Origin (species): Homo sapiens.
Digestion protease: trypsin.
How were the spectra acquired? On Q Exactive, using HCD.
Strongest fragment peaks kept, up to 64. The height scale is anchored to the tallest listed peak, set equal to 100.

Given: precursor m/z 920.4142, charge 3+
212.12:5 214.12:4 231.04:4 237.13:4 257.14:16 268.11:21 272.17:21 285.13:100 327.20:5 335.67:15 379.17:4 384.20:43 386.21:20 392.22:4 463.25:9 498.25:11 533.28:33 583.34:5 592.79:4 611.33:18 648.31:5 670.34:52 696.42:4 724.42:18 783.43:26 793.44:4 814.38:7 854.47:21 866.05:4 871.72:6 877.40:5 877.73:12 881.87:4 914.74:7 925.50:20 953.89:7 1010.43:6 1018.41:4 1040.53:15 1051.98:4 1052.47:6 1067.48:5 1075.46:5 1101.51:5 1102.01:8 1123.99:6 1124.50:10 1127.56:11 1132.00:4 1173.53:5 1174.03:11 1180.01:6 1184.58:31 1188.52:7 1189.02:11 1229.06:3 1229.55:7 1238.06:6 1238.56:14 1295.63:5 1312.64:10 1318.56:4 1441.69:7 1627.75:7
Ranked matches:
1. FHVNLLC(gsh)GEEQGSDAALHFNPR (90%)
Molecular formula: C117H175N35O39S2 | Theoretical neutral mass: 2758.2228 Da | Intensity explained: 79% | Backbone bonds with an ion: 18 of 21 | Protein's organism: Homo sapiens | Precursor neutral mass: 2758.221 Da | Residues whose order the peaks leave open: F1-H2, G8-E9, P21-R22
Labelled peaks: 214.12 = VN internal | 237.13 = HV internal | 257.14 = a2 | 272.17 = y2 | 285.13 = b2 | 327.20 = VNL internal | 335.67 = y5++ | 384.20 = b3 | 386.21 = y3 | 392.22 = y6++ | 463.25 = y8++ | 498.25 = b4 | 533.28 = y4 | 583.34 = a5 | 592.79 = y11++ | 611.33 = b5 | 648.31 = y12-NH3++ | 670.34 = y5 | 696.42 = a6 | 724.42 = b6 | 783.43 = y6 | 814.38 = y15++ | 854.47 = y7 | 914.74 = precursor-NH3+++ | 925.50 = y8 | 1018.41 = y16++ | 1040.53 = y9 | 1127.56 = y10 | 1180.01 = y19-NH3++ | 1184.58 = y11 | 1188.52 = y19++ | 1189.02 = y19++ iso1 | 1229.55 = y20-NH3++ | 1238.06 = y20++ | 1238.56 = y20++ iso1 | 1312.64 = y12 | 1318.56 = b9 | 1441.69 = y13 | 1627.75 = y15